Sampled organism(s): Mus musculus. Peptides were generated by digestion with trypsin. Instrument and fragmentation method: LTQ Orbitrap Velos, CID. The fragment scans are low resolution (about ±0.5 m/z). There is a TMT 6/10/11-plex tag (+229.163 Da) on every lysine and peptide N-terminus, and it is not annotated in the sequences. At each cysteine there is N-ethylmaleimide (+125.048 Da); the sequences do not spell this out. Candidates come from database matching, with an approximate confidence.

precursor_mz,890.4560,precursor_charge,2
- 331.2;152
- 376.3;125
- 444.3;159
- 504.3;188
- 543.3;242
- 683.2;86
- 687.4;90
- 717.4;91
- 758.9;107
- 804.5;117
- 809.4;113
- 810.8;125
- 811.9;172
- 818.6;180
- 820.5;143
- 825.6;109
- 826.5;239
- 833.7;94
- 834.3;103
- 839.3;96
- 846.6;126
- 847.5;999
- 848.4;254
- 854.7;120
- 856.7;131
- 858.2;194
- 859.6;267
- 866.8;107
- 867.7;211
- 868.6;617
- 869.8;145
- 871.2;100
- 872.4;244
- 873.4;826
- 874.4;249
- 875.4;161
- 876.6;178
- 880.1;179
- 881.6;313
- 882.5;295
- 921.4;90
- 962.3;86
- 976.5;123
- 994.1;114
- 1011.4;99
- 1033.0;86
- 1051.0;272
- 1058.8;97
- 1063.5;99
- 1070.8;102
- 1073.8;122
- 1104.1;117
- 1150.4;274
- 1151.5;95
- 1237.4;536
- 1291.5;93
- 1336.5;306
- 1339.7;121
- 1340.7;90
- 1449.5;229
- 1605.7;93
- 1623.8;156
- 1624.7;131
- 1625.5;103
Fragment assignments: 1237.4 [y12], 881.6 [precursor-18^2+], 1336.5 [y13], 1150.4 [y11], 543.3 [b3], 1449.5 [y14], 444.3 [b2], 331.2 [b1], 976.5 [b8], 1063.5 [b9], 1151.5 [y11 isotope], 1605.7 [b14], 717.4 [y6], 687.4 [b5], 962.3 [y9]
Peptide matches: {"TLVSGMASSACAATR": "very high, 99%"}
Mods: only the fixed ones; Molecular formula: C70[13C]4H127N20[15N]O25S2; Calculated mass: 1778.8858 Da; Precursor mass error: +6.5 ppm; Intensity explained: 24%; Bond coverage: 9 of 14; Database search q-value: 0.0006; Species: Mus musculus; Precursor neutral mass: 1778.897 Da; Residues whose order the peaks leave open: A7-S8, A10-T14